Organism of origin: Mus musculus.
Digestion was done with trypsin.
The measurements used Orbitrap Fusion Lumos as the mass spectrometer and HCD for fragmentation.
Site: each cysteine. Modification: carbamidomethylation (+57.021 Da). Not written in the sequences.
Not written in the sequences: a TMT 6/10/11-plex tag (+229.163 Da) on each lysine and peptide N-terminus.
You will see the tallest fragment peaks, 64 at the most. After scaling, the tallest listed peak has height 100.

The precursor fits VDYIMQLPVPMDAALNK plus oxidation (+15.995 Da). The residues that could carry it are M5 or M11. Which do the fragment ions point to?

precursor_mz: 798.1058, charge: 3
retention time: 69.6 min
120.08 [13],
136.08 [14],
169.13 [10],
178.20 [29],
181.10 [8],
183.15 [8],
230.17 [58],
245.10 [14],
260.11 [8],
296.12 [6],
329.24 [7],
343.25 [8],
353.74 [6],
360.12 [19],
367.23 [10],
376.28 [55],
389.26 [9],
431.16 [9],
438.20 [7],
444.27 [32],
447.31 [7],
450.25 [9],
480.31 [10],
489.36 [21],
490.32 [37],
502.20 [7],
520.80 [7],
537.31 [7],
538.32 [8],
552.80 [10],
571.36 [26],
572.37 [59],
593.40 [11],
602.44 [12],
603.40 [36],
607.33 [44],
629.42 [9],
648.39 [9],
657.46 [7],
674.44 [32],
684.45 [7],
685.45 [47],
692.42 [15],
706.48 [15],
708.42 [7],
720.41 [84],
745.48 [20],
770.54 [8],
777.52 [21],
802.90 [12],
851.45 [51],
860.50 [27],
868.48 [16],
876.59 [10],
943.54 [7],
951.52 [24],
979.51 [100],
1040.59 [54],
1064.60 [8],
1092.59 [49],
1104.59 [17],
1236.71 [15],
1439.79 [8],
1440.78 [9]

The modification resides on M11; written in full, VDYIMQLPVPM(+15.99)DAALNK. Agreement with b5 at 851.45, b6 at 979.51 and b7 at 1092.59 is found for M11 but not for M5.

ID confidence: very strong
Ion assignments: Y immonium (136.08), cleaved tag (230.17), int. PM(+15.99) (245.10), int. MQ (260.11), b1 (329.24), int. PM(+15.99)D (360.12), y1 (376.28), int. PM(+15.99)DA (431.16), b2 (444.27), y2 (490.32), int. PM(+15.99)DAA (502.20), y8-64^2 (520.80), y8^2 (552.80), y3 (603.40), b3 (607.33), y4 (674.44), a4 (692.42), b4 (720.41), y5 (745.48), b5 (851.45), y6 (860.50), y7-64 (943.54), a6 (951.52), b6 (979.51), y8-64 (1040.59), a7 (1064.60), b7 (1092.59), y8 (1104.59), y10-64 (1236.71)